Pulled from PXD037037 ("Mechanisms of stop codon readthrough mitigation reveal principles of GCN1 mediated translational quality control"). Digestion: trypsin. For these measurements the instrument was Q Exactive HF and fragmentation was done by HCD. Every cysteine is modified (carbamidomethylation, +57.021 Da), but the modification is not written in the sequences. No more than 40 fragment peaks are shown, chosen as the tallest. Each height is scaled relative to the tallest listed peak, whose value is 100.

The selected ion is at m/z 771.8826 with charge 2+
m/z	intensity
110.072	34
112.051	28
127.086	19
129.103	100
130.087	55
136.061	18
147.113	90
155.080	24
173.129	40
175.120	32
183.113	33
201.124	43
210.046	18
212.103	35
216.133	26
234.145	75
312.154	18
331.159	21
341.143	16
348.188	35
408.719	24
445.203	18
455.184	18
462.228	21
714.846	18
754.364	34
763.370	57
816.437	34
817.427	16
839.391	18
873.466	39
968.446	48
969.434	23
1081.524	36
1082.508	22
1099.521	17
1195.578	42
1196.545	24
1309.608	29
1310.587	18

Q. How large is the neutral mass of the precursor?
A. Result 1541.751 Da; calc: (m/z − 1.00728) × 2.

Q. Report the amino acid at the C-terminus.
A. K, that is, lysine.

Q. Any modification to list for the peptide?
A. Modifications to report: none.

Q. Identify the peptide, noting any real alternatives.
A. GGPNELRDELNNSK, probability 0.99

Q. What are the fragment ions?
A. {"129.10": "y1-H2O", "147.11": "y1", "234.15": "y2", "763.37": "parent-NH3(2+)", "130.09": "y1-NH3", "968.45": "b9", "1195.58": "b11", "1081.52": "b10", "212.10": "b3", "348.19": "y3", "1309.61": "b12", "216.13": "y2-H2O", "155.08": "GP internal", "462.23": "y4", "331.16": "y3-NH3", "127.09": "GP-CO internal", "455.18": "b5", "445.20": "y4-NH3", "839.39": "b8", "714.85": "y12(2+)", "341.14": "PNE internal"}

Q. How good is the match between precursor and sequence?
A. From the calculated m/z, 771.8790, an error of +4.7 ppm follows.

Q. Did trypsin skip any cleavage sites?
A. The missed-cleavage count is 1, with no cut after R7.

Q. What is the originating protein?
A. Putative endoplasmic reticulum metallopeptidase 1-A (B0495.7, Q09216, Caenorhabditis elegans), residues 6 to 19.

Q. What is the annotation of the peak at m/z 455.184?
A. m/z 455.184 represents b5, namely the first 5 residues (GGPNE), charge 1+.